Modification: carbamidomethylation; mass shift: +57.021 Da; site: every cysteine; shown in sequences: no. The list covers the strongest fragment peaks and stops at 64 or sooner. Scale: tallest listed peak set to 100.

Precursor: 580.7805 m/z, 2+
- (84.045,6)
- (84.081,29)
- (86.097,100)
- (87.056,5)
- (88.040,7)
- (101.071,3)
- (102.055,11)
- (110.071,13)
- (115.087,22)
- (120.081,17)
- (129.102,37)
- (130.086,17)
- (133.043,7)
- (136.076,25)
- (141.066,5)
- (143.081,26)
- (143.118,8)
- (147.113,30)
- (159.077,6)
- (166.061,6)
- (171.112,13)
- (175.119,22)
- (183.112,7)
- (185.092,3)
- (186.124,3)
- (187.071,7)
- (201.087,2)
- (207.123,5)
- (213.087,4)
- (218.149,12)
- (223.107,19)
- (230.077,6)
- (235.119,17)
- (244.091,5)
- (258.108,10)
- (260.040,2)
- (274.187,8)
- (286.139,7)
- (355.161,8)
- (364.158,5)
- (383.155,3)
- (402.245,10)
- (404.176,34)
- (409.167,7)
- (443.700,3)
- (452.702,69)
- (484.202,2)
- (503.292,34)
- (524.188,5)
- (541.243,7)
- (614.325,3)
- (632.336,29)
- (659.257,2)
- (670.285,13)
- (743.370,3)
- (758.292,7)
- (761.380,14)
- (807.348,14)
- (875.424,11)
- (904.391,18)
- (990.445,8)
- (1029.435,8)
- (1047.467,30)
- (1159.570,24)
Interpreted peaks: 84.045 imm(E-H2O), 86.097 imm(L/I), 87.056 imm(N), 88.040 imm(D), 101.071 imm(Q), 102.055 imm(E), 143.118 a2, 171.112 b2, 175.119 y1, 274.187 y2, 286.139 b3, 383.155 b4-NH3, 402.245 y3, 503.292 y4, 614.325 y5-H2O, 632.336 y5, 743.370 y6-H2O, 761.380 y6, 875.424 y7, 990.445 y8, 1047.467 y9
Candidates, best first:
* LGDNEETQVR [99%]
Modifications: none
Chemical formula: C46H77N15O20
Calculated monoisotopic mass: 1159.5469 Da
Bonds covered: 9 of 9
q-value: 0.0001
Source protein: Armadillo-like helical domain-containing protein 4 (ARMH4, Q86TY3)

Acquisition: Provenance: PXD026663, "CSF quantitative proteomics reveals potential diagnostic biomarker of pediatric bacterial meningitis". In terms of species, the sample is from Homo sapiens. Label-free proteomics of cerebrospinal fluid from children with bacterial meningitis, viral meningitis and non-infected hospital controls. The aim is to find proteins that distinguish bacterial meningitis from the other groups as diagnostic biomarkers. Experimental condition: material: cerebrospinal fluid. Digestion: trypsin. Instrument | Q Exactive. Where isotope peaks gave a fragment's charge, it was converted to its singly charged m/z.